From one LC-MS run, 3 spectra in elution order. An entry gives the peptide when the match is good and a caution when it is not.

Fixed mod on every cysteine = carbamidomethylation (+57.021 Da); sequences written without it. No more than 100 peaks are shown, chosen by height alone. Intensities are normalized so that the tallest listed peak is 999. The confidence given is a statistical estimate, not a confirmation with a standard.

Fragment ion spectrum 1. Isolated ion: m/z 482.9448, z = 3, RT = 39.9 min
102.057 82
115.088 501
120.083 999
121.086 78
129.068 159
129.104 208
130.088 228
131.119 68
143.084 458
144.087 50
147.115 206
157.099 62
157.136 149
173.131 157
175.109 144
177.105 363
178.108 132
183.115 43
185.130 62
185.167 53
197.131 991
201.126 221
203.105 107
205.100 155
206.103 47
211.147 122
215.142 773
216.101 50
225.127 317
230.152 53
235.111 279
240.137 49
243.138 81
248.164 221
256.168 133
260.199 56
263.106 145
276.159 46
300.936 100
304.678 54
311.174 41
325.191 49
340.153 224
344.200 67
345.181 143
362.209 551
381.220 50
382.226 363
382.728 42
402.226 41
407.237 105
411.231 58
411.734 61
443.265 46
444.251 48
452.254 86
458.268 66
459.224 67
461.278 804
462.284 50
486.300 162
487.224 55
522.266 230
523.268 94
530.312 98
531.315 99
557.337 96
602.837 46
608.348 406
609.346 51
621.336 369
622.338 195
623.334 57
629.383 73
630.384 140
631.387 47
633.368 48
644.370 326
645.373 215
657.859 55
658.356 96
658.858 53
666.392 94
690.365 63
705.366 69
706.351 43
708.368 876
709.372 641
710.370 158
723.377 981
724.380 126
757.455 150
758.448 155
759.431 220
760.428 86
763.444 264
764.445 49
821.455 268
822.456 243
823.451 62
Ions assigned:
102.057 immonium E
120.083 immonium F
121.086 immonium F isotope
129.104 y1-H2O
130.088 y1-NH3
147.115 y1
225.127 b2-NH3
243.138 b4^2
276.159 y2
340.153 b3-NH3
402.226 y10^3
407.237 b7^2
486.300 y4
602.837 y10^2
633.368 y5
657.859 y11-H2O^2
658.356 y11-NH3^2
658.858 y11-NH3^2 isotope
Match: LQDKTQVFPLEK at M+1
Confidence in the match: 75%

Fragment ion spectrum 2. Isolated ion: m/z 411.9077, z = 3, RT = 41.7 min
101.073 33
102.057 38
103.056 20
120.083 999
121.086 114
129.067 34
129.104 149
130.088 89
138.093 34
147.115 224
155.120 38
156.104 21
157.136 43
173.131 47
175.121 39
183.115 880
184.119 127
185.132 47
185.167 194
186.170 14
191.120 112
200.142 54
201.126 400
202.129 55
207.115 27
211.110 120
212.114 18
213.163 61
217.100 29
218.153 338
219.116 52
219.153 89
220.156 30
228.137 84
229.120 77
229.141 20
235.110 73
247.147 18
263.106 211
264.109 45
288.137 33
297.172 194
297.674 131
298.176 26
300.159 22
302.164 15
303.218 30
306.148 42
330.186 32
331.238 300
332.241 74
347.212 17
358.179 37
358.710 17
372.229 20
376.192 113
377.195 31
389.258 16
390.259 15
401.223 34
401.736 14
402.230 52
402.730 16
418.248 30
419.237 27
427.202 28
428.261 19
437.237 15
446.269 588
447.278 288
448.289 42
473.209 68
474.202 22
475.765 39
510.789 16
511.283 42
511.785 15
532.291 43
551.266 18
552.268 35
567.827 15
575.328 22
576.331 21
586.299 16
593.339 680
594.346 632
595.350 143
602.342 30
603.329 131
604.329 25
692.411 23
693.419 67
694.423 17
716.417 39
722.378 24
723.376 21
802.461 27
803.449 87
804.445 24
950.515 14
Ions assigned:
120.083 immonium F
121.086 immonium F isotope
129.104 y1-H2O
130.088 y1-NH3
147.115 y1
185.167 a2
186.170 a2 isotope
213.163 b2
288.137 internal AFS-H2O
302.164 y5^2
303.218 y2
306.148 internal AFS
358.710 y6^2
401.223 y3-NH3
402.230 y7^2
402.730 y7^2 isotope
418.248 y3
419.237 internal LAFS
475.765 y8^2
511.283 y9^2
511.785 y9^2 isotope
532.291 y4
567.827 y10^2
586.299 y5-NH3
603.329 y5
604.329 y5 isotope
716.417 y6
803.449 y7
804.445 y7 isotope
950.515 y8
Match: VLAFSIANN(deam)RK
Confidence in the match: 95%
Elemental formula: C55H92N16O16
Precursor mass error: +11.0 ppm
Cleavages seen: 10 of 10
Species: Carnobacterium divergens

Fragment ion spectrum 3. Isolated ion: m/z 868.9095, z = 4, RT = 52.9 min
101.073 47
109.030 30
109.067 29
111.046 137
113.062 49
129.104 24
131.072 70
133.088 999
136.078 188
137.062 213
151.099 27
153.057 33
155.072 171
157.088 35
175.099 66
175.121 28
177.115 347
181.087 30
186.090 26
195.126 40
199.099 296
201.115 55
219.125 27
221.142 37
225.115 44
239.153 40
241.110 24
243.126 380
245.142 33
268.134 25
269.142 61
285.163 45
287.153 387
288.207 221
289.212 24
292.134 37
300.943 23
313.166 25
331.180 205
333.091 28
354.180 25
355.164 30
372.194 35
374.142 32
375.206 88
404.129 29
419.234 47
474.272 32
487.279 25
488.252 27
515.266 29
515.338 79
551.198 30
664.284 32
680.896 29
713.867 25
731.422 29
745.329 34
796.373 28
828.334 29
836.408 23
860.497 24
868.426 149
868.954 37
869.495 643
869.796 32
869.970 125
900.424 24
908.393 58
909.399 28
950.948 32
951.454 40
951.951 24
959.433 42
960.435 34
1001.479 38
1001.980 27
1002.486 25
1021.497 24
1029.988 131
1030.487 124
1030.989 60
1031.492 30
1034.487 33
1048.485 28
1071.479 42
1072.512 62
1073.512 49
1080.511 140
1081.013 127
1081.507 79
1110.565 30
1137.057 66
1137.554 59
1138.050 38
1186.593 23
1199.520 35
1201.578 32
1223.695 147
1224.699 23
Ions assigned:
101.073 a1
136.078 immonium Y
175.121 y1
186.090 b2
268.134 b3-NH3
285.163 b3
288.207 y2
289.212 y2 isotope
354.180 b4-H2O
355.164 b4-NH3
372.194 b4
374.142 internal PEM(ox)
474.272 y4
713.867 y12^2
745.329 b7
828.334 internal PEM(ox)YYQ
900.424 y15^2
908.393 b8
909.399 b8 isotope
950.948 y16^2
951.454 y16^2 isotope
951.951 y16^2 2nd isotope
1001.479 y17^2
1001.980 y17^2 isotope
1002.486 y17^2 2nd isotope
1029.988 y18^2
1030.487 y18^2 isotope
1030.989 y18^2 2nd isotope
1031.492 y18^2 3rd isotope
1048.485 y9
1080.511 y19^2
1081.013 y19^2 isotope
1081.507 y19^2 2nd isotope
1137.057 y20^2
1137.554 y20^2 isotope
1138.050 y20^2 2nd isotope
1199.520 b10
Match: QGVSPEM(ox)YYQLTGTTEEDLHKQMEADADIR at M+1
Confidence in the match: 95%
Elemental formula: C146H227N39O55S2
Cleavages seen: 16 of 29
Species: Carnobacterium divergens

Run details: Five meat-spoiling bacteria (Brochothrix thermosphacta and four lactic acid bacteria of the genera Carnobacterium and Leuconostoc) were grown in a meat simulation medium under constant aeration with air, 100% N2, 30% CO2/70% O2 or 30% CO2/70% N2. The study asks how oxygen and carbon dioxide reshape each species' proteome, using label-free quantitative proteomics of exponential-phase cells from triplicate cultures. The sample: material: bacterial cells; medium: meat simulation medium; time: exponential growth phase. Protein digestion was performed with trypsin. MS instrument: Q Exactive HF-X | fragmentation: HCD.